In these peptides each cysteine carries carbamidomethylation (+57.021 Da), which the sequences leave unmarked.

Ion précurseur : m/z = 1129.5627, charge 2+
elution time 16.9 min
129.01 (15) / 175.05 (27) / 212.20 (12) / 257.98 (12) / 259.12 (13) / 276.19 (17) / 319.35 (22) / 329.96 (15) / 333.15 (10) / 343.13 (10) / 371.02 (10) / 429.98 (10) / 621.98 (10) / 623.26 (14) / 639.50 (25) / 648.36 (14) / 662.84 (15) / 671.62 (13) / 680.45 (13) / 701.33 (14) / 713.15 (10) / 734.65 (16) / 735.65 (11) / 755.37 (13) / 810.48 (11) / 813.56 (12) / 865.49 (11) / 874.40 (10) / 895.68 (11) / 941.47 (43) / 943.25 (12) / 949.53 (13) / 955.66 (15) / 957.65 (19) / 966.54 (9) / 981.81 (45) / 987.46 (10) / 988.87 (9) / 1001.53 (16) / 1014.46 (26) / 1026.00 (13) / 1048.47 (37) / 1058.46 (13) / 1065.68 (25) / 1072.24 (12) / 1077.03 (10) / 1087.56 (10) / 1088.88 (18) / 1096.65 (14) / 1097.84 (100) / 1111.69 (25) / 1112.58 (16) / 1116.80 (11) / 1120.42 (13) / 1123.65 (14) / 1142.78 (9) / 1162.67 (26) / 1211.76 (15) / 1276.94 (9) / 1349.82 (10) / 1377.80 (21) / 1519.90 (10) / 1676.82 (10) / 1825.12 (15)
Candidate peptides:
1. VAAQPRPTQVNGGTM(+15.99)SEAQTAK - 90%
PTMs: oxidation on M15
Molecular formula: C92H156N30O34S
Calculated mass: 2257.1121 Da
Explained intensity: 17%
From protein: NLI interacting factor family phosphatase (TGME49_202550, S8F348)
Location: 1256-1277
Species: Toxoplasma gondii
Precursor neutral mass: 2257.111 Da
Residues whose order the peaks leave open: V1-R6, P7-Q9, S16-Q19, T20-K22
Labelled peaks:
129.01 (15) n/a / 175.05 (27) n/a / 212.20 (12) n/a / 257.98 (12) n/a / 259.12 (13) n/a / 276.19 (17) n/a / 319.35 (22) y3+ / 329.96 (15) n/a / 333.15 (10) n/a / 343.13 (10) n/a / 371.02 (10) n/a / 429.98 (10) n/a / 621.98 (10) n/a / 623.26 (14) b6+ / 639.50 (25) n/a / 648.36 (14) n/a / 662.84 (15) n/a / 671.62 (13) n/a / 680.45 (13) n/a / 701.33 (14) n/a / 713.15 (10) n/a / 734.65 (16) y7+ / 735.65 (11) n/a / 755.37 (13) n/a / 810.48 (11) n/a / 813.56 (12) n/a / 865.49 (11) n/a / 874.40 (10) n/a / 895.68 (11) n/a / 941.47 (43) n/a / 943.25 (12) n/a / 949.53 (13) b9+ / 955.66 (15) n/a / 957.65 (19) n/a / 966.54 (9) n/a / 981.81 (45) n/a / 987.46 (10) n/a / 988.87 (9) n/a / 1001.53 (16) n/a / 1014.46 (26) n/a / 1026.00 (13) n/a / 1048.47 (37) b10+ / 1058.46 (13) n/a / 1065.68 (25) n/a / 1072.24 (12) n/a / 1077.03 (10) n/a / 1087.56 (10) n/a / 1088.88 (18) n/a / 1096.65 (14) y11+ / 1097.84 (100) n/a / 1111.69 (25) n/a / 1112.58 (16) n/a / 1116.80 (11) n/a / 1120.42 (13) n/a / 1123.65 (14) n/a / 1142.78 (9) n/a / 1162.67 (26) b11+ / 1211.76 (15) n/a / 1276.94 (9) b13+ / 1349.82 (10) a14+ / 1377.80 (21) b14+ / 1519.90 (10) n/a / 1676.82 (10) n/a / 1825.12 (15) n/a

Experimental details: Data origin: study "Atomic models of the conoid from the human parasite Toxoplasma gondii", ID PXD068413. The analysed material came from Toxoplasma gondii. Proteins were digested with trypsin. These spectra were measured on Orbitrap Eclipse. MS2 resolution: low (0.5 m/z tolerance).